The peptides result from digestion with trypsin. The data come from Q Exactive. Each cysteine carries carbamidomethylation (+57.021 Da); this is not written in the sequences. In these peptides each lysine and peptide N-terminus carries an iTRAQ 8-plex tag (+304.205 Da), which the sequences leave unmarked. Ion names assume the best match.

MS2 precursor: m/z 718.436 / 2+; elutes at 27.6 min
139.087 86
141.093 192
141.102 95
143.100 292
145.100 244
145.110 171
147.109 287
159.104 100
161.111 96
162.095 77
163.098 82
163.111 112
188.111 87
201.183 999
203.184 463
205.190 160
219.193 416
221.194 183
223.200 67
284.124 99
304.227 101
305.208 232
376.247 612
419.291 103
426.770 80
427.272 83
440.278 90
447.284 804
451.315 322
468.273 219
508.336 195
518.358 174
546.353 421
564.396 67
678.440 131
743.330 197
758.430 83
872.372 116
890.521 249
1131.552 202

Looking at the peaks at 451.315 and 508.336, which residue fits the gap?
A residue mass of 57.021, that of glycine (G), matches the observed gap of 57.021.

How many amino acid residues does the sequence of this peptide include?
It contains 9 residues.

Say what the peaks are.
| m/z | ion |
|---|---|
| 451.315 | y1 +K |
| 508.336 | y2 +G |
| 678.440 | y4 +AV |
| 890.521 | y6 +PD |
| 376.247 | b1 +A |
| 447.284 | b2 +A |
| 546.353 | b3 +V |
| 758.430 | b5 +PD |
| 419.291 | a2 |
| 518.358 | a3 |
| 284.124 | int PDA |
| 305.208 | cleaved tag |

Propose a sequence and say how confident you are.
AAVPDAVGK (prob. 99%)